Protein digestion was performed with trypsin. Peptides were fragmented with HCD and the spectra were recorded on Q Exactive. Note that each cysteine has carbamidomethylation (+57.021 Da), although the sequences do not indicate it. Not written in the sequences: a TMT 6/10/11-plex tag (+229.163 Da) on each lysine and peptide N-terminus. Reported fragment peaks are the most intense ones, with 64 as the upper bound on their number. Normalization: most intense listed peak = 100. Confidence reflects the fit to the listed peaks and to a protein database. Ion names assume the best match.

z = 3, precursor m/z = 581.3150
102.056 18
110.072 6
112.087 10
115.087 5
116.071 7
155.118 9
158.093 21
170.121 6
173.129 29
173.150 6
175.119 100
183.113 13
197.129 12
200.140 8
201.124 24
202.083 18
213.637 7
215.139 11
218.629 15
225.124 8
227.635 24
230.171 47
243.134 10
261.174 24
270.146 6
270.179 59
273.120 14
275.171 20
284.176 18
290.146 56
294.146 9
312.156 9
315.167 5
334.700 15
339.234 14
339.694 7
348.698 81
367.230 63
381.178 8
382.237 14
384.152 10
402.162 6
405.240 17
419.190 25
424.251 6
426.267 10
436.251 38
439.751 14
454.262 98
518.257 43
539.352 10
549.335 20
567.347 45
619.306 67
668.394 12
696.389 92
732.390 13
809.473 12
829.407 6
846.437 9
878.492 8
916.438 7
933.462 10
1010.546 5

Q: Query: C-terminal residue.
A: R (arginine).

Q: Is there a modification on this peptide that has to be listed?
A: Yes, modified as follows: deamidation on Q11.

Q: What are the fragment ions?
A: 102.056 is E immonium, 110.072 is H immonium, 112.087 is R-NH3 immonium, 158.093 is y1-NH3+, 173.129 is int. SL-CO, 175.119 is y1+, 183.113 is int. SL-H2O, 197.129 is int. LT-H2O, 201.124 is int. SL, 202.083 is int. SN, 215.139 is int. LT, 218.629 is b2-H2O++, 225.124 is int. LE-H2O, 227.635 is b2++, 230.171 is cleaved tag, 243.134 is int. LE, 273.120 is y2-NH3+, 275.171 is b3-H2O++, 284.176 is b3++, 290.146 is y2+, 315.167 is int. LSN, 339.234 is a1+, 339.694 is b4-H2O++, 348.698 is b4++, 367.230 is b1+, 402.162 is y3-NH3+, 405.240 is b5++, 419.190 is y3+, 426.267 is a2+, 436.251 is b2-H2O+, 439.751 is b6-H2O++, 454.262 is b2+, 518.257 is y4+, 539.352 is a3+, 549.335 is b3-H2O+, 567.347 is b3+, 619.306 is y5+, 668.394 is a4+, 696.389 is b4+, 732.390 is y6+, 809.473 is b5+, 829.407 is y7-NH3+, 846.437 is y7+, 878.492 is b6-H2O+, 916.438 is y8-NH3+, 933.462 is y8+, 1010.546 is b7+

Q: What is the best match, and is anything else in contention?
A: HSLELSNLTVQ(deam)DR (99%)

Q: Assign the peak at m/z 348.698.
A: At m/z 348.698: b4++, corresponding to the first 4 residues (HSLE), charge 2+.

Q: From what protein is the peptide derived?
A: Titin (Ttn, A2ASS6), residues 4494 to 4506.

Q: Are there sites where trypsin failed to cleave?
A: Missed sites: 0.